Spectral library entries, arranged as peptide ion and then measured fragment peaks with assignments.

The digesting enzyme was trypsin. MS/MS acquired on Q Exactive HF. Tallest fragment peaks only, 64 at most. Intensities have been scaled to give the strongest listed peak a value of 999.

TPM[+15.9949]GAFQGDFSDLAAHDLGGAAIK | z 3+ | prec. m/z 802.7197
101.071, 100 imm(Q)
110.071, 121 imm(H)
120.081, 999 imm(F)
129.102, 271 y1-H2O
130.086, 331 y1-NH3
133.060, 83
136.075, 405
147.112, 498 y1
157.133, 82
159.091, 130
171.112, 454 a2
173.091, 139
173.128, 84
175.118, 484
181.096, 102 b2-H2O
185.091, 81
185.164, 103
187.107, 392
190.049, 165
190.081, 87
199.107, 147 b2
201.122, 164 internal DL-CO
214.067, 583
221.127, 144
226.118, 101
227.174, 125
229.118, 103 internal DL
235.106, 85 internal FS
240.134, 111
245.095, 107 internal PM[+15.9949]
249.123, 110
256.071, 107
260.196, 138 y2
276.100, 141 internal M[+15.9949]GA
303.309, 216
331.233, 93 y3
441.244, 326 y9^2
474.200, 307 b5
516.311, 123 y6
568.822, 283 y12^2
621.270, 117 b6
622.286, 94
629.396, 342 y7
630.331, 95
736.683, 102 y22^3
744.423, 152 y8
747.700, 137
769.031, 422 y23^3
781.382, 307 p-CH4SO^3
794.399, 121
829.408, 257 y17^2
881.475, 556 y9
884.432, 133 y18-H2O^2
884.925, 305 y18-NH3^2
952.516, 375 y10
966.971, 135 y19^2
1023.554, 424 y11
1136.624, 101
1157.595, 121
1285.668, 137
1356.700, 122
How sure: 0.99